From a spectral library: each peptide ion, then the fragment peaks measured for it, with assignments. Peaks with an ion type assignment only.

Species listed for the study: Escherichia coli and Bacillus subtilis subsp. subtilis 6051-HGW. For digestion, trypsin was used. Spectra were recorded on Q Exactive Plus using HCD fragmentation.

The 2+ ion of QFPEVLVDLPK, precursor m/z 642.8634
101.072;56 a1
120.081;376 imm. F
129.103;105 y1-H2O
130.087;41 y1-NH3
147.113;92 y1
199.108;189 internal PE-CO
226.155;115 y2-H2O
227.103;507 internal PE
244.166;487 y2
248.139;876 a2
258.123;374 b2-H2O
259.108;62 b2-NH3
276.134;206 b2
326.170;256 internal PEV
328.185;79 internal LVD
356.160;79 b3-NH3
357.250;211 y3
427.256;24 internal VLVD
439.256;84 internal PEVL
441.271;25 internal EVLV
472.276;149 y4
484.220;16 b4-H2O
485.203;86 b4-NH3
496.293;78 y9-H2O++
505.300;568 y9++
538.321;54 internal PEVLV
571.346;200 y5
583.284;15 b5-H2O
584.271;40 b5-NH3
633.857;195 precursor-H2O++
653.350;234 internal PEVLVD
684.429;341 y6
696.371;24 b6-H2O
783.496;323 y7
910.464;131 b8-H2O
912.539;181 y8
1009.593;999 y9
1023.545;23 b9-H2O
How sure: confident

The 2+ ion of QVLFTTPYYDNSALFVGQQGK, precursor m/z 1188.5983
200.139;246 a2
204.134;43 y2
210.124;53 b2-H2O
228.134;421 b2
233.164;40 internal LF-CO
249.124;53 internal FT
261.160;42 internal LF
323.207;72 b3-H2O
324.191;82 b3-NH3
332.194;52 y3
341.218;394 b3
471.262;39 b4-NH3
517.273;500 y5
539.217;49 internal PYYD
616.345;256 y6
672.376;80 b6-H2O
690.389;48 b6
763.406;335 y7
843.919;51 y15++
876.502;155 y8
1148.598;82 y11
1263.638;165 y12
1426.697;164 y13
1669.765;145 y15-NH3
1686.816;999 y15
1787.843;221 y16
2036.005;75 y18
How sure: confident